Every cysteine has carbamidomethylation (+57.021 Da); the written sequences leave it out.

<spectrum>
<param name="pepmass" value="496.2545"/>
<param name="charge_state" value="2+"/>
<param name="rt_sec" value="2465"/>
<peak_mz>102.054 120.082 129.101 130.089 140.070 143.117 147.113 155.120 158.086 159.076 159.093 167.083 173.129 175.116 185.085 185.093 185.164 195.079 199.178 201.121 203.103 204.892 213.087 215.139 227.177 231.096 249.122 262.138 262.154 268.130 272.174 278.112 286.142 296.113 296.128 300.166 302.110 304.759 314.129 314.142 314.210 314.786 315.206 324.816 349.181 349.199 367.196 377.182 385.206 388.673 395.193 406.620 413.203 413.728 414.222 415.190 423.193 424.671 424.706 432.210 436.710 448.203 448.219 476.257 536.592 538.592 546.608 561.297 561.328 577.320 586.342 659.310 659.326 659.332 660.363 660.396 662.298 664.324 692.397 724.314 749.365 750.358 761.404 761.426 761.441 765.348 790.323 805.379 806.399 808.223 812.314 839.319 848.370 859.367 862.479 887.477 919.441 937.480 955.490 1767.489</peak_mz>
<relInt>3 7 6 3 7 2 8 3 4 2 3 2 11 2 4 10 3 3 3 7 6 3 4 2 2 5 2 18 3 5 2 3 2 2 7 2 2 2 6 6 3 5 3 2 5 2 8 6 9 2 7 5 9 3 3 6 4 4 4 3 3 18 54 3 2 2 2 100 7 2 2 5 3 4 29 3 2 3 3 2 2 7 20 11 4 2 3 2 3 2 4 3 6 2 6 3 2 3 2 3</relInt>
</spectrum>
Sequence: ETTVIWDK
Assignment confidence: 99%
PTMs: none
Theoretical neutral mass: 990.5022 Da
Error: -7.8 ppm
Bonds covered: 7 of 7
Peak annotations:
561.297  y4
448.219  y3
660.363  y5
262.138  y2
173.129  TV-CO internal
761.426  y6
413.203  b4-H2O
147.113  y1
201.121  TV internal
203.103  a2
129.101  y1-H2O
314.129  b3-H2O
862.479  y7
231.096  b2
213.087  b2-H2O
159.093  imm(W)
102.054  a1

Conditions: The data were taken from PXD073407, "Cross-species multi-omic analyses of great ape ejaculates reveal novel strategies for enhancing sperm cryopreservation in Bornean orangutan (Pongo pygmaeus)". Organisms in this study: Pan troglodytes and Pongo pygmaeus. Experimental condition: material: sperm cells. Cleavage enzyme: trypsin. Which instrument? Orbitrap Fusion.